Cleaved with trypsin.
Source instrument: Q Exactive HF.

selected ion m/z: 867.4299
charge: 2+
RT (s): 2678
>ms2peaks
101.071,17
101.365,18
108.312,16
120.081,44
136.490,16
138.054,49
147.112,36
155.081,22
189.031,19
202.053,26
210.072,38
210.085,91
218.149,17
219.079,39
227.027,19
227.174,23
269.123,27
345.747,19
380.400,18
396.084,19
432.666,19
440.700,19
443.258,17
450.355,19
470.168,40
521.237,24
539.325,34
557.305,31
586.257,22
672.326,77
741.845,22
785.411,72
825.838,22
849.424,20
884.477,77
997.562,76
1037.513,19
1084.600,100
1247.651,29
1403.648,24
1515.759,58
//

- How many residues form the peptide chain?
  The peptide is 17 residues long.

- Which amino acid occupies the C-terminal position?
  The residue is lysine (K).

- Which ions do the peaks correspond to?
  - y1, 147.112
- b2-CH4SO, 155.081
- y2, 218.149
- b2, 219.079
- int(GPN), 269.123
- y5, 443.258
- b5-NH3, 470.168
- y6, 557.305
- b6-CH4SO, 586.257
- y7, 672.326
- y8, 785.411
- y9, 884.477
- y10, 997.562
- y11, 1084.600
- y12, 1247.651
- y15, 1515.759

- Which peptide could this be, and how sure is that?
  AM(+15.99)GPNYSIVLDNGPAAK (almost certain)